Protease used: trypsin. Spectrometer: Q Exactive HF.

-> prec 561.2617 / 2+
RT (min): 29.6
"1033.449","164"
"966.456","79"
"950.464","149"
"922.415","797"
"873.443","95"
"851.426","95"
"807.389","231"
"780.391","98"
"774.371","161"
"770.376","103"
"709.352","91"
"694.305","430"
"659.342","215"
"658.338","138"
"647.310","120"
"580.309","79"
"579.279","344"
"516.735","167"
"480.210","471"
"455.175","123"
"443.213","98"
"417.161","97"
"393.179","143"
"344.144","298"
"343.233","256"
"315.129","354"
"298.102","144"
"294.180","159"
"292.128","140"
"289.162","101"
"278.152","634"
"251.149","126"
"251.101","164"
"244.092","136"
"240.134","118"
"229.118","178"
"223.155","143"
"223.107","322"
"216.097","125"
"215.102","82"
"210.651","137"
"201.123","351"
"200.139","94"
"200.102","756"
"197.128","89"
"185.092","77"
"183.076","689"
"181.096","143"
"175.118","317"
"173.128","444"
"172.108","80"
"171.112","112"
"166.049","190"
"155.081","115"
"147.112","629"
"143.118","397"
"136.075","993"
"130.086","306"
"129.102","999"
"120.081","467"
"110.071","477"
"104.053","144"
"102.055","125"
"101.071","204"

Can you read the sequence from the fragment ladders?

The neutral mass of the precursor (m/z 561.2617, 2+) is 1120.509 Da.

From a start of water plus a proton (19.018), the y ions read from the C-terminal end:
y1 147.112: +128.094 = K
y2 278.152: +131.040 = M
y3 393.179: +115.027 = D
y4 480.210: +87.031 = S
y5 579.279: +99.069 = V
y6 694.305: +115.026 = D
y7 807.389: +113.084 = L/I
y8 922.415: +115.026 = D
The last y ion falls 199.10 short of MH+, which corresponds to perhaps A + Q (order unknown)

Series: b; read from: N-terminus; start: a proton (1.007):
b2 200.102: +199.095 = perhaps A + Q (order unknown)
b3 315.129: +115.027 = D

Reading, N- to C-terminus: <gap 199.095>DLDVSDMK (unresolved stretches are given as masses). Mass does not tell L from I, so L stands for either.

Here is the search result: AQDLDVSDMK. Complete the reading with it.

AQ accounts for the 199.095 gap (calc. 199.096).
Whole peptide: calculated 1120.507 Da, measured 1120.509.

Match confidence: confident
Annotation:
129.102	y1-18
922.415	y8
200.102	b2
183.076	b2-17
278.152	y2
147.112	y1
480.210	y4
694.305	y6
315.129	b3
579.279	y5
130.086	y1-17
344.144	internal DLD
807.389	y7
101.071	imm Q
516.735	y9-18^2
1033.449	y9-17
298.102	b3-17
104.053	imm M
393.179	y3
443.213	internal DLDV
417.161	internal DVSD
172.108	a2